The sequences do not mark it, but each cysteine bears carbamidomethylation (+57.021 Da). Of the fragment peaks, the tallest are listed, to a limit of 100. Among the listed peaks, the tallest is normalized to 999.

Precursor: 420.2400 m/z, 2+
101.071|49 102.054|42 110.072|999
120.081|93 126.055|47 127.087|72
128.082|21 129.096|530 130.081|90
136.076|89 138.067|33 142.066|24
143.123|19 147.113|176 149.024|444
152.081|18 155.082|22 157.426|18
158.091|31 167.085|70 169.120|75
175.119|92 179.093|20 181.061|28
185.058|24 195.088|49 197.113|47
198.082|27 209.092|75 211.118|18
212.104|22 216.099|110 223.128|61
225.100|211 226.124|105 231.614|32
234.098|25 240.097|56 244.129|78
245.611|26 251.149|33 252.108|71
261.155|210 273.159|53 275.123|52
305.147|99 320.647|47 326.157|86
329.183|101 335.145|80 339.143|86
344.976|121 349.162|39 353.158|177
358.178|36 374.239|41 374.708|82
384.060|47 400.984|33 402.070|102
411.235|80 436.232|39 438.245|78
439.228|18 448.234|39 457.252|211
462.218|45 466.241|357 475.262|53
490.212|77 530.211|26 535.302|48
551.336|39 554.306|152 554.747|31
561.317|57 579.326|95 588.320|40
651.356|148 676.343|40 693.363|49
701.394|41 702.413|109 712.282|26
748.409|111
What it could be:
  HSQIINK (confident)
Chemical formula: C36H62N12O11; Calculated mass: 838.4661 Da; Bonds covered: 6 of 6; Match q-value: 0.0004; Protein: BPI fold-containing family A member 2 (BPIFA2, Q96DR5); Position in protein: 189-195; Organism: Homo sapiens
Assignments: y1 (147.113) | y2 (261.155) | y3 (374.239) | y6 (702.413) | b2 (225.100) | b3 (353.158) | b4 (466.241) | b5 (579.326) | b6 (693.363) | y2-NH3 (244.129) | b3-H2O (335.145) | b4-H2O (448.234) | b5-H2O (561.317) | b6-NH3 (676.343) | a4 (438.245) | prec-H2O++ (411.235) | internal SQI (329.183) | Imm-Q (101.071) | Imm-H (110.072)

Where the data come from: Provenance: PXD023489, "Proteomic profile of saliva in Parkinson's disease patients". Source species: Homo sapiens. Proteins were subjected to digestion with trypsin. Mass spectrometer used: Q Exactive.